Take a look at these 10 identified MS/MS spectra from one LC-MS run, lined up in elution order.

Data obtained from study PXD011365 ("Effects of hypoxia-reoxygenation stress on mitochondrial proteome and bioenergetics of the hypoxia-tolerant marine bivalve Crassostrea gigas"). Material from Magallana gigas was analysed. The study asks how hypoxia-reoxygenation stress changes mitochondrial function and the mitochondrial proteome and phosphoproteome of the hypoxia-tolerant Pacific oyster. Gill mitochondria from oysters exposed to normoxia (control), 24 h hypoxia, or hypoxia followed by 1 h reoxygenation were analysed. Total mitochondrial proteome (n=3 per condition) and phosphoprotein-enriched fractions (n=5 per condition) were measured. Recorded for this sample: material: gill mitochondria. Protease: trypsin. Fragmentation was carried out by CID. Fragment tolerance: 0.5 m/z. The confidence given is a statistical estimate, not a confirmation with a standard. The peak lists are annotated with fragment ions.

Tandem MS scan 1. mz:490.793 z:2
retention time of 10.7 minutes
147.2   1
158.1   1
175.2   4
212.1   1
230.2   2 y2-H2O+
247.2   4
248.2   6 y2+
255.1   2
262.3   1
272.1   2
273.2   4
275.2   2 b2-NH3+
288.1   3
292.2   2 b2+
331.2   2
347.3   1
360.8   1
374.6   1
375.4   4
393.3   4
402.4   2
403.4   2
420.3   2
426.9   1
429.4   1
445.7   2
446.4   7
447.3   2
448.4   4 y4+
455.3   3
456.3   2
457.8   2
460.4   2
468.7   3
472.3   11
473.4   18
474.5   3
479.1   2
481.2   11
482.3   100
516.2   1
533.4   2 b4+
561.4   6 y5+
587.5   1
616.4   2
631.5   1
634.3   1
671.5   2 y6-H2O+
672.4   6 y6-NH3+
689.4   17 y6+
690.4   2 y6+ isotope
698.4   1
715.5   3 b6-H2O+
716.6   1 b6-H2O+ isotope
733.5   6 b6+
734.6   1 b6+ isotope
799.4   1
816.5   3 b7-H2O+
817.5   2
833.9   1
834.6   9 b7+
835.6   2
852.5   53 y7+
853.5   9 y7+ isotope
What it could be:
  KYQLTVTK (0.99)
Matched intensity: 38%
Order taken from the database: T5-V6

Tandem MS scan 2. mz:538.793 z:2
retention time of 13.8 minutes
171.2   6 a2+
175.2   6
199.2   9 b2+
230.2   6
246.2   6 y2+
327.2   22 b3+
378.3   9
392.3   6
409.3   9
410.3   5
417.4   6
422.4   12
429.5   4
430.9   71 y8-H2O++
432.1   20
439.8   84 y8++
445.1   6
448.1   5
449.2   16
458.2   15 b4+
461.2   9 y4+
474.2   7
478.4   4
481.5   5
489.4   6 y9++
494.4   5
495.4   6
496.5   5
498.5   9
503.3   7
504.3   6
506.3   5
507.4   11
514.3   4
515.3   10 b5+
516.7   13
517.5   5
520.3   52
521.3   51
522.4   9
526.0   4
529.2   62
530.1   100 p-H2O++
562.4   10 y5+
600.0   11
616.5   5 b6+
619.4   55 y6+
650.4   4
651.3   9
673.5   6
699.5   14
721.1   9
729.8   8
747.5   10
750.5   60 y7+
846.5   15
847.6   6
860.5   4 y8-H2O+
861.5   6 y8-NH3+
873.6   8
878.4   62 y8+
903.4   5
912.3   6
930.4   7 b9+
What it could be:
  VVQMGTNTVK (0.99)
Matched intensity: 53%
Order taken from the database: N7-T8

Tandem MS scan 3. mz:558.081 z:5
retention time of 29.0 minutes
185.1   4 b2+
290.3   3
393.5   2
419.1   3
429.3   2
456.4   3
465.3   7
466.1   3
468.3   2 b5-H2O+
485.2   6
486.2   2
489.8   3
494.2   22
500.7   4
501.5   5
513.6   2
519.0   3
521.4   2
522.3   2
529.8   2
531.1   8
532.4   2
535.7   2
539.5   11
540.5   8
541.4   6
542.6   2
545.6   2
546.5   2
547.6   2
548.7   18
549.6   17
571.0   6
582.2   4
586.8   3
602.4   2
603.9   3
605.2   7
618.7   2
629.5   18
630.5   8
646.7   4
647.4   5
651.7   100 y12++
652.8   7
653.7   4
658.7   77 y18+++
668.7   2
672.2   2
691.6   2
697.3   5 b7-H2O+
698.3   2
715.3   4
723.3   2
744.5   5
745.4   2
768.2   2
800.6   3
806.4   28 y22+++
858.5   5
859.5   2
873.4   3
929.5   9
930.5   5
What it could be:
  AISVDDNVPETESKDQKPVADDSKAK (0.90)
Matched intensity: 44%
Order taken from the database: A1-I2, S3-V4, D5-V8, P9-K14, D15-K26

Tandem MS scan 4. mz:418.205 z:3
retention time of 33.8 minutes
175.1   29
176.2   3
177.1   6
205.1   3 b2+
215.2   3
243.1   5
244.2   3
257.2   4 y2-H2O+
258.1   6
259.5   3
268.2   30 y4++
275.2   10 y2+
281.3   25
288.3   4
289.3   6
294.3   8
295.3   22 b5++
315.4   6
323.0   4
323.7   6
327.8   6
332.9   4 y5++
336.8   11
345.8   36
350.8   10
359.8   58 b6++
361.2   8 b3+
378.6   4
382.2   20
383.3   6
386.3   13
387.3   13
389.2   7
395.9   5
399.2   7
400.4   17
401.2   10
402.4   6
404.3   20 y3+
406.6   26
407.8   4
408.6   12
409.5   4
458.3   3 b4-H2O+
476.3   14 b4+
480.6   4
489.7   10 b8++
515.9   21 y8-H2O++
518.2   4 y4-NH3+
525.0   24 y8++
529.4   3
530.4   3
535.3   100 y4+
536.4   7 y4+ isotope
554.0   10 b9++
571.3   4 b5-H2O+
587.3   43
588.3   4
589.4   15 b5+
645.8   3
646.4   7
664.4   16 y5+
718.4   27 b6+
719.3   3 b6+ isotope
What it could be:
  GFRDLEMEQK (0.99)
Matched intensity: 51%
Order taken from the database: G1-F2

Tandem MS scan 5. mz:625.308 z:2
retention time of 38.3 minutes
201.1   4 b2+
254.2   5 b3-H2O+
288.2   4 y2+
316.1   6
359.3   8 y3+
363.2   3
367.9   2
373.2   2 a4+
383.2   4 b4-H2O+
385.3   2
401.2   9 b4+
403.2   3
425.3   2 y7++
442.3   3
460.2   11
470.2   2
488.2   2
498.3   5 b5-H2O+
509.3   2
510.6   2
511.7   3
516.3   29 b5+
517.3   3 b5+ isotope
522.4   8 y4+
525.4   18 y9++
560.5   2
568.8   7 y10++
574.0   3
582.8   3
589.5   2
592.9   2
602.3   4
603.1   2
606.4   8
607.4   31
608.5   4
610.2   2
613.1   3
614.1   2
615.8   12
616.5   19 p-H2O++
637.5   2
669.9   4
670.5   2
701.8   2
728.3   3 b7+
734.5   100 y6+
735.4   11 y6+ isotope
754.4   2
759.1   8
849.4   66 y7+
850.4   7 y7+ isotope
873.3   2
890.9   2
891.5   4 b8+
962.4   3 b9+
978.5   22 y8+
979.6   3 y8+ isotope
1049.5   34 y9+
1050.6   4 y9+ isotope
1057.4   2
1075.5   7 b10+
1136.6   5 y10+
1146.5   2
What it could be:
  LSAEDPDYAIR (0.99)
Matched intensity: 73%
Order taken from the database: P6-D7

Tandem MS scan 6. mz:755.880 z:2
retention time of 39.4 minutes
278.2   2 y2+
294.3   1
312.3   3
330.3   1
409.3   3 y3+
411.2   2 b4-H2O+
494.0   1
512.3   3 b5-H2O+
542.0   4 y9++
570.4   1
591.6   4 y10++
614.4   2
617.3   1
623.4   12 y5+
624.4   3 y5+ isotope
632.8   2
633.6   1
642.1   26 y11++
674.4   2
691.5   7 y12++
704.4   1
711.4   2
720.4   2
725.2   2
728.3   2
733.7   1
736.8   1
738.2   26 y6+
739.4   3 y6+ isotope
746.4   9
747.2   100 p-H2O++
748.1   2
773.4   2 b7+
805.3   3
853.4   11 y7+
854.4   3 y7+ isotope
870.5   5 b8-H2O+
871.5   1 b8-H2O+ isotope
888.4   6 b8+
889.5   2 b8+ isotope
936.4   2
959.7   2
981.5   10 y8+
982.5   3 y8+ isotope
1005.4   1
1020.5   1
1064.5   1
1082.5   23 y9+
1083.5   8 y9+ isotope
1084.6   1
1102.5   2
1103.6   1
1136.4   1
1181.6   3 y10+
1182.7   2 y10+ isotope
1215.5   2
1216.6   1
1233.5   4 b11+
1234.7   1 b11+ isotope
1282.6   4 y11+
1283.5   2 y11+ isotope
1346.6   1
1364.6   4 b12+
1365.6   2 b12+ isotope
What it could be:
  EVTVTKDDTLMMK (0.99)
Matched intensity: 84%
Order taken from the database: T9-L10

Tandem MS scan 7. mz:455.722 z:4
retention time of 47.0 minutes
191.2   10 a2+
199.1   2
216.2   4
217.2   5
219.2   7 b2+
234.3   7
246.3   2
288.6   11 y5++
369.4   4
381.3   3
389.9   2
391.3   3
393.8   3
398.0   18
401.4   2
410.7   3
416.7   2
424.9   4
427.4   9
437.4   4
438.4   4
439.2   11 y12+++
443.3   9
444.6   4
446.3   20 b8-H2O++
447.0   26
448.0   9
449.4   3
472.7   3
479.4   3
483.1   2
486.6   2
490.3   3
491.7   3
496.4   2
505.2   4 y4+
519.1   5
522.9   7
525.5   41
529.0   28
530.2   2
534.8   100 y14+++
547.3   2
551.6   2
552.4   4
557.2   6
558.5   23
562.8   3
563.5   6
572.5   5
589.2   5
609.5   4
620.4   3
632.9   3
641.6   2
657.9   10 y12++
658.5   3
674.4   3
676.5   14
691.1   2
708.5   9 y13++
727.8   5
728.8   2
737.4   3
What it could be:
  FAWTAGKFYGDADKDK (0.95)
Matched intensity: 35%
Order taken from the database: F1-A2, A5-D11, D13-K16

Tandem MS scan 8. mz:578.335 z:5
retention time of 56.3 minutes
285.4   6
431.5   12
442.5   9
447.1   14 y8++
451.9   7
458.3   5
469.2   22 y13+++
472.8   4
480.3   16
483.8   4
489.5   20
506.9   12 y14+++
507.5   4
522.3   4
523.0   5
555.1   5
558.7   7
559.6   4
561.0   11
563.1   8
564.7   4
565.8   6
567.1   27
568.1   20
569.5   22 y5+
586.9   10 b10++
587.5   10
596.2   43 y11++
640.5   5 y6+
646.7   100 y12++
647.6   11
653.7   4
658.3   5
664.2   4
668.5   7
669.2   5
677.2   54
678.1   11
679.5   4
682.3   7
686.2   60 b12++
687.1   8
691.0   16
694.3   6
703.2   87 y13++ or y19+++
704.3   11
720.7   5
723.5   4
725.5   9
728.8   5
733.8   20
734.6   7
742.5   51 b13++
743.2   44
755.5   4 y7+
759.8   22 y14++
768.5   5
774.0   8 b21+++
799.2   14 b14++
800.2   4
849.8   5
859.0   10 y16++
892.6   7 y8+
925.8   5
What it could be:
  KIDRPGNYVEPTIITGLKHDAPIVLK (0.90)
Matched intensity: 52%
Source protein: aldehyde dehydrogenase (NAD(+)) (CGI_10015523, K1RNB6)
Order taken from the database: K1-E10, P11-T12, G16-K18, P22-K26

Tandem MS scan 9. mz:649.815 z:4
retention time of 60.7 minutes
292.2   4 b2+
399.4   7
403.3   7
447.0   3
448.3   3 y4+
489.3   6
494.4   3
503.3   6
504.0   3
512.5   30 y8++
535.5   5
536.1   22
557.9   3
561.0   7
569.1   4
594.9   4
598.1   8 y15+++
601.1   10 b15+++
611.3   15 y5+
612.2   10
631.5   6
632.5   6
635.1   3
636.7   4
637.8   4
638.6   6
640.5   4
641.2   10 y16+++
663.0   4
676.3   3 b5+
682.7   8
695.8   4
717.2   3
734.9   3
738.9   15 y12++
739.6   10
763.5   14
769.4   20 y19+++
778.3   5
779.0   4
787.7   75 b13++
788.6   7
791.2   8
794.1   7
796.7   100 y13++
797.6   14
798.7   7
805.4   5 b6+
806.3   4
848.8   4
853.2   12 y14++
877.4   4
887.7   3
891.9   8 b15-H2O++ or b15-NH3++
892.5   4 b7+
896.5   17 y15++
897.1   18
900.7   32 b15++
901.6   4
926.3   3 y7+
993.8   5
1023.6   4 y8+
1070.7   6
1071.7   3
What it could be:
  YKPTWESIDSRPIPEWYDDAK (0.99)
Matched intensity: 58%
Order taken from the database: Y1-K2, P3-W5, S10-I13, D18-K21

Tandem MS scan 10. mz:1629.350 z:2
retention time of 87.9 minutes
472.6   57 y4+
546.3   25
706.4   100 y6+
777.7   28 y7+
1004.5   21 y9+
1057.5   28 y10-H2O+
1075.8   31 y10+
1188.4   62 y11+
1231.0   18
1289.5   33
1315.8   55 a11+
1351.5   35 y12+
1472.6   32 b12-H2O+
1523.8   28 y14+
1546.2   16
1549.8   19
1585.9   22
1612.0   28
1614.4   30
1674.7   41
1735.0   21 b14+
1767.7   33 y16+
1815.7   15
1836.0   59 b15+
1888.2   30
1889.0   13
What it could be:
  FLTSMWMSFVLFMITAYIANLASFLIAR (0.90)
Matched intensity: 67%
Order taken from the database: F1-F12, M13-I14, N20-L21, S23-F24, L25-R28